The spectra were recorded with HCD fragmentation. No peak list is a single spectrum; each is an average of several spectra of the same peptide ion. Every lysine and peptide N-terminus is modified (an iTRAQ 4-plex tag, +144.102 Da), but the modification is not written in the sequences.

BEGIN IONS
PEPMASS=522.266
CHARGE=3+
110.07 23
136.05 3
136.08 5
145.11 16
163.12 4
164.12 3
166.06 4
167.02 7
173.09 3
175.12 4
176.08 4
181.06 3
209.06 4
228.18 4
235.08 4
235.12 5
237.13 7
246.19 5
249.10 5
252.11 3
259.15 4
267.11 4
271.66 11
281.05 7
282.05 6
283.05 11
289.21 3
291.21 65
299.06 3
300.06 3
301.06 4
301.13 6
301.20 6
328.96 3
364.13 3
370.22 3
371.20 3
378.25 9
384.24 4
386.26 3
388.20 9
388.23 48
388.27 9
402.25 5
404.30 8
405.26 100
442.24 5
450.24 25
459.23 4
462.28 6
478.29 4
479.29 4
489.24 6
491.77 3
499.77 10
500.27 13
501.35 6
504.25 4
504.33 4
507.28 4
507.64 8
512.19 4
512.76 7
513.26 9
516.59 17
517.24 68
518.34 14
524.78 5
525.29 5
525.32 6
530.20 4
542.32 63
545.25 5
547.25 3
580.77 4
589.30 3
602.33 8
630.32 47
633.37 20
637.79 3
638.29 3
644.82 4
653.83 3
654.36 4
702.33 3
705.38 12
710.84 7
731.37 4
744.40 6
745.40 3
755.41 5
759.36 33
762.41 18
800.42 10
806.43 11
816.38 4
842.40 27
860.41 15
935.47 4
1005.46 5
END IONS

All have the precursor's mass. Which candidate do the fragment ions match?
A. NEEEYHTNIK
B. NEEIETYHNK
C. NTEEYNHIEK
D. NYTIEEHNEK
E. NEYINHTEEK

B, that is, NEEIETYHNK.

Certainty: confident, 99%
Fragment annotation: {"291.21": "y1", "405.26": "y2", "542.32": "y3", "271.66": "y3++", "705.38": "y4", "806.43": "y5", "935.47": "y6", "524.78": "y7++", "589.30": "y8++", "653.83": "y9++", "259.15": "b1", "388.20": "b2", "517.24": "b3", "630.32": "b4", "759.36": "b5", "860.41": "b6", "580.77": "b8++", "637.79": "b9++", "388.23": "y2-NH3", "525.29": "y3-NH3", "459.23": "y6-H2O++", "644.82": "y9-H2O++", "842.40": "b6-H2O", "1005.46": "b7-H2O", "489.24": "a3", "602.33": "a4", "731.37": "a5", "516.59": "p-NH3+++", "252.11": "internal-HN", "301.13": "internal-YH", "110.07": "H immonium", "136.08": "Y immonium", "145.11": "cleaved tag", "638.29": "b9++ isotope"}